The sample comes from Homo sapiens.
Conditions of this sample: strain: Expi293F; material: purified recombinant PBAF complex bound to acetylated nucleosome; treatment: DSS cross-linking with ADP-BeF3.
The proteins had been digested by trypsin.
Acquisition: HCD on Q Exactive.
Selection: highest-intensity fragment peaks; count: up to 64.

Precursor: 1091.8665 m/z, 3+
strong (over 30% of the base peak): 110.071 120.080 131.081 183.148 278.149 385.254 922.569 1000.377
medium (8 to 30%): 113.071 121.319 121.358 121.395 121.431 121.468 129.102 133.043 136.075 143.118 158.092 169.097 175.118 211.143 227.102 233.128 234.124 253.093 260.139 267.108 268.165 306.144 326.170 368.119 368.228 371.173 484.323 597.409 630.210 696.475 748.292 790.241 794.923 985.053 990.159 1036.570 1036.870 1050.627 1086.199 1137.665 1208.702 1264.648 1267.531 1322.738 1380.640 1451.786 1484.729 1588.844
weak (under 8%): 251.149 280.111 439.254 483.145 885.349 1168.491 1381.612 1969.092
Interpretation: [Carbamidomethyl]-TFPLC[Carbamidomethyl]FDDHDPAVIHENASQPEVLVPIR
Confidence: medium
Assignments: y1 175.118 | y3 385.254 | y4 484.323 | y5 597.409 | y6 696.475 | y8 922.569 | y9 1050.627 | y10 1137.665 | y11 1208.702 | y12 1322.738 | y13 1451.786 | y14 1588.844 | y14++ 794.923 | y18 1969.092 | y18++ 985.053 | y26++ 1484.729 | y26+++ 990.159 | b2 306.144 | y1-NH3 158.092 | y3-NH3 368.228 | a1 131.081 | a2 278.149 | parent-NH3+++ 1086.199 | int(PA) 169.097 | int(PL-CO) 183.148 | int(PL) 211.143 | int(PE) 227.102 | int(IH) 251.149 | int(DH) 253.093 | int(HE) 267.108 | int(PAV) 268.165 | int(PEV) 326.170 | int(DDH) 368.119 | int(PLC[Carbamidomethyl]) 371.173 | int(PEVL) 439.254 | int(DDHD) 483.145 | int(PLC[Carbamidomethyl]FDD) 748.292 | immonium H 110.071 | immonium F 120.080 | immonium C(cam) 133.043